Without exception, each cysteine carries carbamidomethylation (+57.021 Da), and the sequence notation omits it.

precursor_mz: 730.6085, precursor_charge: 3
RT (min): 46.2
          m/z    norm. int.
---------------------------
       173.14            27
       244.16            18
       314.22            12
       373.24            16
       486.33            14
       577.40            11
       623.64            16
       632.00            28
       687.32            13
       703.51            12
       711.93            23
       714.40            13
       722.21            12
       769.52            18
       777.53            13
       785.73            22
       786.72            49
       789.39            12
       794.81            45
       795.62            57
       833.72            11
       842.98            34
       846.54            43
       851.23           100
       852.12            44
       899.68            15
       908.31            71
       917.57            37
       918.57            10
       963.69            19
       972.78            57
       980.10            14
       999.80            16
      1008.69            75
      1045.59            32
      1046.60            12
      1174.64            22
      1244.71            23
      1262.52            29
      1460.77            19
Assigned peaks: 1008.69 is b16^2; 842.98 is y13^2; 1262.52 is y10; 632.00 is y10^2; 711.93 is y11^2; 769.52 is y12^2; 999.80 is b16-NH3^2 or b16-H2O^2; 980.10 is y15^2; 714.40 is y6; 577.40 is y5
Sequence: CANCFDCPCCMHTLSTR
Posterior probability: 0.99
Modifications: only the fixed ones; Formula: C84H132N28O29S6; Calculated mass: 2188.8039 Da; Error: -0.1 ppm; Share of listed intensity explained: 24%; Backbone bonds with an ion: 8 of 16; Source protein: Dynactin subunit 4 (DCTN4, A0A6J0UY75); Residues whose order the peaks leave open: C1-A2, N3-C4, P8-M11, T13-T16

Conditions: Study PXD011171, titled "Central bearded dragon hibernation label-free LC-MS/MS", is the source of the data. Sampled organism(s): Pogona vitticeps. The digest was prepared with trypsin. The spectra were recorded on Orbitrap Fusion Lumos. MS2 resolution: low (0.5 m/z tolerance).